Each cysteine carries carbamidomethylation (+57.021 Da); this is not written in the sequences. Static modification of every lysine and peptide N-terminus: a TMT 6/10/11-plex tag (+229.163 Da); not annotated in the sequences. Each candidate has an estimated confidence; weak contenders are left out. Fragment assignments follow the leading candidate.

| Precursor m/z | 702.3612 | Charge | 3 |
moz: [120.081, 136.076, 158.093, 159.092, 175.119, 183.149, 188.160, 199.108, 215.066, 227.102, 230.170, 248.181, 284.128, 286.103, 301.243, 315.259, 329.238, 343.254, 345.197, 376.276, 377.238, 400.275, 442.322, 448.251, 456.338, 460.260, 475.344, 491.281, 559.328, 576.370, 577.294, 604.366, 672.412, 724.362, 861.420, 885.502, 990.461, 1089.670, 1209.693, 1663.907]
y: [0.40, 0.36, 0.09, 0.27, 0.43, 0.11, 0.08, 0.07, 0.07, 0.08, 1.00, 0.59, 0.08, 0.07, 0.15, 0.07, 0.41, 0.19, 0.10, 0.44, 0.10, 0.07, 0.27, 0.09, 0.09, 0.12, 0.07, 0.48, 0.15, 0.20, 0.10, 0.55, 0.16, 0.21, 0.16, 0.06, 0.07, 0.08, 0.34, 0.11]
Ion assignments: 175.119 [y1] | 448.251 [y4] | 577.294 [y5] | 724.362 [y6] | 861.420 [y7] | 990.461 [y8] | 377.238 [b1] | 491.281 [b2] | 604.366 [b3] | 885.502 [b6] | 158.093 [y1-NH3] | 576.370 [a3] | 120.081 [imm. F] | 230.170 [whole tag]
Candidate: FNLPPSVMEHFETATR, probability 0.99
Mods: only the fixed ones
Formula: C92[13C]4H146N23[15N]O27S
Mass error: +0.2 ppm
Measured neutral mass: 2104.062 Da
Order not shown by the fragments: P4-S6, V7-M8, T13-T15

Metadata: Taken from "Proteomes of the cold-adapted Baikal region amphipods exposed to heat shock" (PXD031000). The sample: organism: Eulimnogammarus cyaneus; material: whole body; mixed conditions: heat shock (24.6 °C, 24 h), control 6 °C before and after exposition, pooled reference. Digestion enzyme: trypsin. Which instrument? Q Exactive. Where isotope peaks gave a fragment's charge, it was converted to its singly charged m/z.